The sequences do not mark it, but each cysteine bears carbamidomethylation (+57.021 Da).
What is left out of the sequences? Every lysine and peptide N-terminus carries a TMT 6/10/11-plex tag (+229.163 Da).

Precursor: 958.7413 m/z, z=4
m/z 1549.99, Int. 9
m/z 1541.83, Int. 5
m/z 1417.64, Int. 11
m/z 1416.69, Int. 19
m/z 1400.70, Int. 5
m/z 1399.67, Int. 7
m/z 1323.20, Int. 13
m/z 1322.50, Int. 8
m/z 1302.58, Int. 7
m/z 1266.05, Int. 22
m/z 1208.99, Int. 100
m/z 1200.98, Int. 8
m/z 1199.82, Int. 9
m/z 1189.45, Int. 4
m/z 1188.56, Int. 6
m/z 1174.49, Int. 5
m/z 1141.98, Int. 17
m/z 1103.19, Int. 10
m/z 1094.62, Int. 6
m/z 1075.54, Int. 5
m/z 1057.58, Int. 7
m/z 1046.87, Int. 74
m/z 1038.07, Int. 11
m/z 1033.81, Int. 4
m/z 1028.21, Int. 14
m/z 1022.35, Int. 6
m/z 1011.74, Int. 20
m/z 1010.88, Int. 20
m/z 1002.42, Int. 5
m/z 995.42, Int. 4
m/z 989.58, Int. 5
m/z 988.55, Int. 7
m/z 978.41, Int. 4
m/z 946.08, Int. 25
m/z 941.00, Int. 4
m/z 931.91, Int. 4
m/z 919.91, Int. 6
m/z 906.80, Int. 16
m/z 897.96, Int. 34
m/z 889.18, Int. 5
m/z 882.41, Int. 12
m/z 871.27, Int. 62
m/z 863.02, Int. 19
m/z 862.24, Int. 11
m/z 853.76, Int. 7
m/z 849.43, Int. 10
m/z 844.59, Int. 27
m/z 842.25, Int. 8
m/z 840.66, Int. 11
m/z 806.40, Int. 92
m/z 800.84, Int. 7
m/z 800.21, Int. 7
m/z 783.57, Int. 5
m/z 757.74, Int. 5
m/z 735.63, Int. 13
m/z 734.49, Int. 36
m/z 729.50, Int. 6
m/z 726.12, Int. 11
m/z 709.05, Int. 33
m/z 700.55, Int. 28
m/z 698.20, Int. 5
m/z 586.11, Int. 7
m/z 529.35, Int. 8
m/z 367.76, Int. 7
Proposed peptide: IWSLDGSSLNNPNIALNNNDKDEDPTCK
Certainty: very high
Modifications: only the fixed ones; Chemical formula: C155[13C]12H266N41[15N]3O56S; Bond coverage: 16 of 27; From protein: SAGA complex/transcription factor TFIID complex subunit TAF5 (TAF5, P38129); Organism: Saccharomyces cerevisiae; Measured neutral mass: 3830.936 Da; Residues whose order the peaks leave open: I1-W2, S3-L4, G6-S7, S8-L9, P12-N13, L16-N18, K21-D22, P25-K28
Annotated peaks: y4 at 734.49; y4++ at 367.76; y5 at 849.43; y6 at 978.41; y8++ at 726.12; y9++ at 783.57; y10++ at 840.66; y14++ at 1046.87; y14+++ at 698.20; y15++ at 1103.19; y17++ at 1208.99; y17+++ at 806.40; y18++ at 1266.05; y19++ at 1322.50; y19+++ at 882.41; b2 at 529.35; b4 at 729.50; b5 at 844.59; b7 at 988.55; b9 at 1188.56; b10 at 1302.58; b11 at 1416.69; b11++ at 709.05; b14++ at 871.27; b15++ at 906.80; b24++ at 1549.99; y17-H2O++ at 1199.82; b8-H2O at 1057.58; b14-H2O++ at 862.24; y4 13C at 735.63; b7 13C at 989.58; b9 13C at 1189.45; b11 13C at 1417.64

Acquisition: Species: Saccharomyces cerevisiae. Yeast proteome changes during the heat shock response were quantified with TMT 2-plex labelling to assess the precision of peptide-level quantitation using multinotch MS3. Each labelled mix combines two conditions, was fractionated by basic-pH reversed-phase chromatography, and was analysed as a series of fractions; three such experiments were run. Conditions of this sample: run type: fraction series; method: TMT 2-plex, multinotch SPS-MS3, Orbitrap Fusion; fraction: super-fraction 8. Fragment masses are of low resolution, good to about 0.5 m/z.